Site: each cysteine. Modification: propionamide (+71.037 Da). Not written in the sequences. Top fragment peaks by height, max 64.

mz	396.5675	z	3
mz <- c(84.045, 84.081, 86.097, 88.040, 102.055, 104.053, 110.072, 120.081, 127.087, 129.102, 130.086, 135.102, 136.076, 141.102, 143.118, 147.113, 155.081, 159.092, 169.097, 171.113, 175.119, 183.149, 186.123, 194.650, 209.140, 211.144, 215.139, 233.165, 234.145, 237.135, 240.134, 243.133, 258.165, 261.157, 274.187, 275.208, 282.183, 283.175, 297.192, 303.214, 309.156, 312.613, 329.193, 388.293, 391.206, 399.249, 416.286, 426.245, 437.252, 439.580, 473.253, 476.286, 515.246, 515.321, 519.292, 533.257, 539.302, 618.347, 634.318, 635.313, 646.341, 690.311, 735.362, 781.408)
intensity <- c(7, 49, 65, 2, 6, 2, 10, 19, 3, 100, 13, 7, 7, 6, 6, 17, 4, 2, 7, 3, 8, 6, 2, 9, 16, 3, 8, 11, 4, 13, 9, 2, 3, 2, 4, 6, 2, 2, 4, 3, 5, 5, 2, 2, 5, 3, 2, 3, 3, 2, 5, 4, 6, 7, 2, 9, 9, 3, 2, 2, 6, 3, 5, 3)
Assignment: HVPGPGKPALSK
Confidence: good, 90%
Modifications: none | Share of listed intensity explained: 59% | Cleavages seen: 5 of 11 | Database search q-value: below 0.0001 | Taxon: Homo sapiens
Fragment ions:
84.081 imm(K-NH3)
86.097 imm(L/I)
110.072 imm(H)
129.102 y1-H2O
130.086 y1-NH3
147.113 y1
209.140 a2
234.145 y2
237.135 b2
258.165 y5^2
282.183 int. PAL
283.175 int. PGK
297.192 int. KPA
309.156 int. PGPG
391.206 b4
399.249 y8^2
437.252 int. PGPGK
476.286 y10^2
515.321 y5

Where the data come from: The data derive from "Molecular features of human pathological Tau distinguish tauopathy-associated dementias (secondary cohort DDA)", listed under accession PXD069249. The specimen is from Homo sapiens. The sample: material: brain tissue, Brodmann area 39; extract: sarkosyl-insoluble fraction; clinical group: Pick's disease. Digestion: trypsin. Recorded with HCD fragmentation (instrument: Q Exactive HF).